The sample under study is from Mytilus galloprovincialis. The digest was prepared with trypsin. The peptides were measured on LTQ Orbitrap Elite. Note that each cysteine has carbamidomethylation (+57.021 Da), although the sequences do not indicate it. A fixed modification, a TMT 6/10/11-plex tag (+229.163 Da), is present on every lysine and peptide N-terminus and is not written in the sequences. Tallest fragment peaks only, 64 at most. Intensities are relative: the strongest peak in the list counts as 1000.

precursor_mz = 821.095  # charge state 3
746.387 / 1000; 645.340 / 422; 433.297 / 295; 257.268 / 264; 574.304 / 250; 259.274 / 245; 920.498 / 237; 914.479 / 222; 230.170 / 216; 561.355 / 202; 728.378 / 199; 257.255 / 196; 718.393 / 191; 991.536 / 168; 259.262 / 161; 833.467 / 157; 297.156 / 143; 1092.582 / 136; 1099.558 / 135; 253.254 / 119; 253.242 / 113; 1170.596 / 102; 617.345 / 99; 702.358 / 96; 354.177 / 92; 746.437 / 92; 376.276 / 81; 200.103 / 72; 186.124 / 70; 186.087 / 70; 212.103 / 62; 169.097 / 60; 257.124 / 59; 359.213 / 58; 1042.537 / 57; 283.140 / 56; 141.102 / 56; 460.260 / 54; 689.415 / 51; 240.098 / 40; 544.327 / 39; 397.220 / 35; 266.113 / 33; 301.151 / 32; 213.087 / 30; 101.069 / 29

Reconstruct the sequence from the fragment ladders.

The precursor has m/z 821.095 and charge 3+, which gives a neutral mass of 2460.263 Da.

y series, C-terminal residue first, counted from water plus a proton (19.018):
y1 376.276: +357.258 = K(+229.16)
y2 433.297: +57.021 = G
y3 561.355: +128.058 = Q
y4 689.415: +128.060 = Q
y5 746.437: +57.022 = G
y6 833.467: +87.030 = S
y7 920.498: +87.031 = S
y8 991.536: +71.038 = A
y9 1092.582: +101.046 = T
Spacing between the final y ion and MH+: 1368.69 = an open gap

Beginning at a proton (1.007), read the b ions from the N-terminus:
b1 359.213: +358.206 = E with the terminal +229.16
b2 460.260: +101.047 = T
b3 574.304: +114.044 = N
b4 645.340: +71.036 = A
b5 746.387: +101.047 = T
b7 914.479: +168.092 = a gap, perhaps A + P
b8 1042.537: +128.058 = Q
b9 1099.558: +57.021 = G
b10 1170.596: +71.038 = A

Joining the ladders at b 1170.596 and y 1092.582: 199.10 = a gap, perhaps A + Q

Reading, N- to C-terminus: ETNAT{168.092}QGA{199.10}TASSGQQGK (unresolved stretches are given as masses).

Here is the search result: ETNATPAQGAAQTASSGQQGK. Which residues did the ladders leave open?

168.092 Da is PA, whose residues add up to 168.090.
199.10 Da is AQ, whose residues add up to 199.096.
Whole peptide: calculated 2460.261 Da, measured 2460.263.

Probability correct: 0.99
Peak assignments:
* 746.387 = b5
* 645.340 = b4
* 433.297 = y2
* 574.304 = b3
* 920.498 = y7
* 914.479 = b7
* 230.170 = intact tag
* 561.355 = y3
* 728.378 = b5-H2O
* 718.393 = a5
* 991.536 = y8
* 833.467 = y6
* 297.156 = int PAQ
* 1092.582 = y9
* 1099.558 = b9
* 1170.596 = b10
* 617.345 = a4
* 354.177 = int PAQG
* 746.437 = y5
* 376.276 = y1
* 200.103 = int AQ
* 186.087 = int NA
* 169.097 = int PA
* 257.124 = int QQ
* 359.213 = b1
* 1042.537 = b8
* 283.140 = int AQT-H2O
* 141.102 = int PA-CO
* 460.260 = b2
* 689.415 = y4
* 544.327 = y3-NH3
* 301.151 = int AQT
* 101.069 = imm. Q